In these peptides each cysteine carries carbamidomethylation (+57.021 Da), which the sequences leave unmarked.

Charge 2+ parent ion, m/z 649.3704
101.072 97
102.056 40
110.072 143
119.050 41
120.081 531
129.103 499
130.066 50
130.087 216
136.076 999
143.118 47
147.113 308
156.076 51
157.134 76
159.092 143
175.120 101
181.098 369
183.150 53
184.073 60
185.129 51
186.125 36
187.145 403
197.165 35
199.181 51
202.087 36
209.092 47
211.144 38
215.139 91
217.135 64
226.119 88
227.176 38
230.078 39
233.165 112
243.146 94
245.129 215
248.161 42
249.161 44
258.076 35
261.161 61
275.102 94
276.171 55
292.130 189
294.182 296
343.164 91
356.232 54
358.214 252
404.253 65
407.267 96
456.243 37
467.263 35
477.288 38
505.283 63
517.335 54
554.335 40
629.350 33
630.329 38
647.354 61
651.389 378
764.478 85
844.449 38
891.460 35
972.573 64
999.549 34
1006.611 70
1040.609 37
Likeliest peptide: YQNKLPFLFK, 0.99
Monoisotopic mass: 1296.7230 Da; Mass error: +2.5 ppm; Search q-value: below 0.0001; Protein's organism: Neurospora crassa; Measured neutral mass: 1296.726 Da; Residues the ladder does not order: Y1-Q2, N3-K4
Ions assigned:
101.072 97 imm(Q)
102.056 40 ?
110.072 143 ?
119.050 41 ?
120.081 531 imm(F)
129.103 499 y1-18
130.066 50 ?
130.087 216 y1-17
136.076 999 imm(Y)
143.118 47 ?
147.113 308 y1
156.076 51 ?
157.134 76 ?
159.092 143 ?
175.120 101 ?
181.098 369 ?
183.150 53 int(LP-28)
184.073 60 ?
185.129 51 ?
186.125 36 ?
187.145 403 ?
197.165 35 ?
199.181 51 ?
202.087 36 ?
209.092 47 ?
211.144 38 int(LP)
215.139 91 ?
217.135 64 int(PF-28)
226.119 88 ?
227.176 38 ?
230.078 39 ?
233.165 112 int(FL-28)
243.146 94 int(NK)
245.129 215 int(PF)
248.161 42 ?
249.161 44 ?
258.076 35 ?
261.161 61 int(FL)
275.102 94 b2-17
276.171 55 y2-18
292.130 189 b2
294.182 296 y2
343.164 91 ?
356.232 54 int(NKL)
358.214 252 int(LPF)
404.253 65 ?
407.267 96 y3
456.243 37 ?
467.263 35 ?
477.288 38 ?
505.283 63 int(PFLF)
517.335 54 ?
554.335 40 y4
629.350 33 ?
630.329 38 b5-17
647.354 61 b5
651.389 378 y5
764.478 85 y6
844.449 38 ?
891.460 35 ?
972.573 64 ?
999.549 34 ?
1006.611 70 y8
1040.609 37 ?

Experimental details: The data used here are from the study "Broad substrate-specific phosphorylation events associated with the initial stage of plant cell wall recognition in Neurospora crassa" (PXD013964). Source organism: Neurospora crassa. Conditions of this sample: strain: FGSC 2489; genotype: wild type; medium: Vogel's salts, pre-grown on 2% sucrose; treatment: cellobiose; dose: 0.5%; time: 2 minute. Digestion enzyme: trypsin. The instrument in this experiment was Q Exactive.